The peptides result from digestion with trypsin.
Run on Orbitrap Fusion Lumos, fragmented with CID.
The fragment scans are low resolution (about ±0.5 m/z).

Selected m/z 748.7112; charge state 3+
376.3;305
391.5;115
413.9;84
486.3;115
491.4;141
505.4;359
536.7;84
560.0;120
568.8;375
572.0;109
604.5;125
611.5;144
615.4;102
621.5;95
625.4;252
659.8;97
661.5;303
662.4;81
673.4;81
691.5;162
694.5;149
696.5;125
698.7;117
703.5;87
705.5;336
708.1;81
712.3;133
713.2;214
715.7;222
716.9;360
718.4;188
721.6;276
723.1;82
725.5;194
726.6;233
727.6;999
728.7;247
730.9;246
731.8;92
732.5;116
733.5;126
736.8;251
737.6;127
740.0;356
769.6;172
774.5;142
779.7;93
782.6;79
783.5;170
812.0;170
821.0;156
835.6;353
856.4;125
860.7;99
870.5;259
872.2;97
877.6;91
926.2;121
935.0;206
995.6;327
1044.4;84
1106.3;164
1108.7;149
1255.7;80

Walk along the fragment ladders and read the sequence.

The precursor is at m/z 748.7112, its charge is 3+, and its neutral mass is 2243.112 Da.

y series, read from the C-terminus, starting from water plus a proton (19.018):
y1 376.3: +357.3 = K(+229.16)
y2 505.4: +129.1 = E
y3 604.5: +99.1 = V
y4 661.5: +57.0 = G
y6 835.6: +174.1 = tentatively S + S
y7 995.6: +160.0 = C(+57.02)
y8 1108.7: +113.1 = L/I
y9 1255.7: +147.0 = tentatively F, or M(+15.99)
Final y -> MH+: 988.4 = a stretch of undetermined residues

Starting from a proton (1.007), the b series reads from the N-terminus:
b2 491.4: +490.4 = perhaps C(+57.02) + T, or F + N, or M(+15.99) + N, after taking off the terminal +229.16 (order unknown)
b4 725.5: +234.1 = perhaps A + Y, or F + S, or H + P, or M(+15.99) + S (order unknown)

b 725.5 plus y 1255.7 differs from the neutral mass plus two protons by 263.9 = perhaps T + Y (order unknown)

These singly charged ions give only part of the sequence: [gap 490.4][gap 234.1][gap 263.9][gap 147.0]LC[Carbamidomethyl][gap 174.1]GVEK[TMT6plex]. Mass does not tell L from I, so L stands for either.

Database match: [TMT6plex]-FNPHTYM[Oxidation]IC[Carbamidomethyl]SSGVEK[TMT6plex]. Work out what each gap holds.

Gap 490.4 -> [TMT6plex]-FN (490.274)
Gap 234.1 -> PH (234.112)
Gap 263.9 -> TY (264.111)
Gap 147.0 -> M[Oxidation] (147.035)
Gap 174.1 -> SS (174.064)
Calculated mass 2243.112 Da; observed 2243.112 Da.

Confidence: 99%
Peak identities:
568.8 → b7++
505.4 → y2
740.0 → b10-H2O++
835.6 → y6
705.5 → b9++
995.6 → y7
376.3 → y1
661.5 → y4
870.5 → b13++
625.4 → b8++
725.5 → b4
783.5 → b11-H2O++
812.0 → b12-H2O++
821.0 → b12++
1108.7 → y8
491.4 → b2
696.5 → b9-H2O++
604.5 → y3
560.0 → b7-H2O++
877.6 → y13++
413.9 → b5++
662.4 → y4 13C
1255.7 → y9